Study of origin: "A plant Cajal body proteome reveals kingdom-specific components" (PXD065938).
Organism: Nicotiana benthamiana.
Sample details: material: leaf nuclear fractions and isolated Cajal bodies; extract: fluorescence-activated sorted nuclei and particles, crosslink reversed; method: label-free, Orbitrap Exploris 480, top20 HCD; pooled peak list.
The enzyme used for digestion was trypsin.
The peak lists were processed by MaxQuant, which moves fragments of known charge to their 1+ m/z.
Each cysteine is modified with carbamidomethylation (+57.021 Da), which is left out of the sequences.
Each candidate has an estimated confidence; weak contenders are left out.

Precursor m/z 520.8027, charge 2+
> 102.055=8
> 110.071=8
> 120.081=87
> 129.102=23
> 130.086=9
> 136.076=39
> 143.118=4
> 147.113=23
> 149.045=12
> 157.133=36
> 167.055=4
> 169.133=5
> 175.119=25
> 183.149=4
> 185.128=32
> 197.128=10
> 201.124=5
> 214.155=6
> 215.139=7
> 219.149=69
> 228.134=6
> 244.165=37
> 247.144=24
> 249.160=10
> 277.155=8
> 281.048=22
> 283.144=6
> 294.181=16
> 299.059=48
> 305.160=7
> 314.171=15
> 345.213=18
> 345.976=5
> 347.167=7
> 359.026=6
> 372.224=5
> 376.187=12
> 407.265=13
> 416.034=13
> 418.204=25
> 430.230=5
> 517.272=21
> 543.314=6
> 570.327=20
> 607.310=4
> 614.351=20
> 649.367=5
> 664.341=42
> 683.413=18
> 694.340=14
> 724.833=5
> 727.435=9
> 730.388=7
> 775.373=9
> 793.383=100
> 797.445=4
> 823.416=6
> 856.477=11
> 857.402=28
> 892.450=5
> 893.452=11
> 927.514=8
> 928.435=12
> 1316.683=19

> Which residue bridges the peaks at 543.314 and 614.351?
Taking the difference yields 71.037, in agreement with alanine (A), residue mass 71.037.

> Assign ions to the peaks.
mz,ion
147.113,y1 +K
244.165,y2 +P
430.230,y4 +AD
543.314,y5 +L
614.351,y6 +A
727.435,y7 +I
856.477,y8 +E
927.514,y9 +A
185.128,b2 +LA
314.171,b3 +E
797.445,b8
129.102,y1-18
130.086,y1-17
157.133,a2
102.055,imm E

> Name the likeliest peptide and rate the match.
{"LAEIALADPK": "near certain"}